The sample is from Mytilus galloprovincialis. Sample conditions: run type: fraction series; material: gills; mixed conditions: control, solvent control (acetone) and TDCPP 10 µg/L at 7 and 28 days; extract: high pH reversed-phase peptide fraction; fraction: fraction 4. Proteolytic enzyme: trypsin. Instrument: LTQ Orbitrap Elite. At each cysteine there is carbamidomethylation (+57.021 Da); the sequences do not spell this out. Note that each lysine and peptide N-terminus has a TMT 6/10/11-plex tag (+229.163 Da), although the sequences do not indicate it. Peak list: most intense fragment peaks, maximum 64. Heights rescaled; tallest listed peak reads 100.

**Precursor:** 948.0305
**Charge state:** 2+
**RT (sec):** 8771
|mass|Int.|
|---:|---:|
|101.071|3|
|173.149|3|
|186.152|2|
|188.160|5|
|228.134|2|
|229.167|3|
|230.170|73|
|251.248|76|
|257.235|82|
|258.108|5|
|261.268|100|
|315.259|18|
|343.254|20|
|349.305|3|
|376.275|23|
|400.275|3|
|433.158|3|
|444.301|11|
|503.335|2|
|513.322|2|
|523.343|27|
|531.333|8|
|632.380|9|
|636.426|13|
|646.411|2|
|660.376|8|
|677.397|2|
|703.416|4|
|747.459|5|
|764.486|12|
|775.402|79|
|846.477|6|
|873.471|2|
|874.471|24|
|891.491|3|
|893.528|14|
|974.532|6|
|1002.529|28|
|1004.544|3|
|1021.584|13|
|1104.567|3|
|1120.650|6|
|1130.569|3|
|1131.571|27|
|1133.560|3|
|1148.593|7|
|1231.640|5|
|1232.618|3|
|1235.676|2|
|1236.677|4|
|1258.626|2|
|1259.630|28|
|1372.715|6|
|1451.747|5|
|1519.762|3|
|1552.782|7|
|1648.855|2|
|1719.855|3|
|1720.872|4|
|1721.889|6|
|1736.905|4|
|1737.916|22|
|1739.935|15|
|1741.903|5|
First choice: LTSEDVQEQIFK
P(correct): 0.99
Mods: only the fixed ones; Explained intensity: 56%; Bond coverage: 11 of 11; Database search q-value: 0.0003; Neutral mass: 1894.046 Da; Residues whose order the peaks leave open: none
Annotated peaks: 101.071 immonium Q, 228.134 internal VQ, 230.170 cleaved tag, 258.108 internal QE, 315.259 a_1, 343.254 b_1, 376.275 y_1, 433.158 internal TSED, 444.301 b_2, 503.335 a_3, 513.322 b_3-H2O, 523.343 y_2, 531.333 b_3, 632.380 a_4, 636.426 y_3, 660.376 b_4, 747.459 y_4-NH3, 764.486 y_4, 775.402 b_5, 846.477 a_6, 874.471 b_6, 893.528 y_5, 974.532 a_7, 1002.529 b_7, 1021.584 y_6, 1120.650 y_7, 1131.571 b_8, 1231.640 a_9, 1235.676 y_8, 1259.630 b_9, 1372.715 b_10, 1451.747 y_10